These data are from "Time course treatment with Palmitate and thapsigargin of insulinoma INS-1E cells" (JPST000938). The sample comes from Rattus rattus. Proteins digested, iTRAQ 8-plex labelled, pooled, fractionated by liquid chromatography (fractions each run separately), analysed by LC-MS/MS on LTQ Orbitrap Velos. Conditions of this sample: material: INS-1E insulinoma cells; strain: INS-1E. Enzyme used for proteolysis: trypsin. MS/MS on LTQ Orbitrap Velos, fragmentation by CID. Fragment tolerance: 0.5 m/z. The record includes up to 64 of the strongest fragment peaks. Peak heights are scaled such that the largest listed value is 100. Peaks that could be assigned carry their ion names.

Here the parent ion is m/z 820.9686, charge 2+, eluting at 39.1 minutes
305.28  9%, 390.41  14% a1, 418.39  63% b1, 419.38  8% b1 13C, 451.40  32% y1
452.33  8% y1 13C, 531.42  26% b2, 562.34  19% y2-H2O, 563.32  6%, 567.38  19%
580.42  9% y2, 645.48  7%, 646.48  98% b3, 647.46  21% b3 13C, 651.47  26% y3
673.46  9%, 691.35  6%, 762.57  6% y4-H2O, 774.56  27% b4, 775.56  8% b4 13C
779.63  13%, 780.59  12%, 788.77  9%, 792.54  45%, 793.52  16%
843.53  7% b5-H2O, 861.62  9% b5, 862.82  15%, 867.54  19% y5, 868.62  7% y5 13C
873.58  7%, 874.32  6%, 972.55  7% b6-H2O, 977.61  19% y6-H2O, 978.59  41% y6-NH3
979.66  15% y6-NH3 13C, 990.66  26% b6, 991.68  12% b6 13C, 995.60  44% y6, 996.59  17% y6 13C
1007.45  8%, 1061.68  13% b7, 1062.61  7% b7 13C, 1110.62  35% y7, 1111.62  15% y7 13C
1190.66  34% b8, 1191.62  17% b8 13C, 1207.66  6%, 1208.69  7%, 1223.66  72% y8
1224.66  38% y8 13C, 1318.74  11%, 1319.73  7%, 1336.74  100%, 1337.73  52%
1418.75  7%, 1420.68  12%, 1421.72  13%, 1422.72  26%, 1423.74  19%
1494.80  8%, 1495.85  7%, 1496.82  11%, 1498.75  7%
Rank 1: (+304.21)-ILDQSEAEK(+304.21)
Probability: 99%
Modifications: an iTRAQ 8-plex tag on the N-terminus and an iTRAQ 8-plex tag on K9 | Theoretical neutral mass: 1639.9242 Da | Share of listed intensity explained: 63% | Order not fixed by the main ion series: none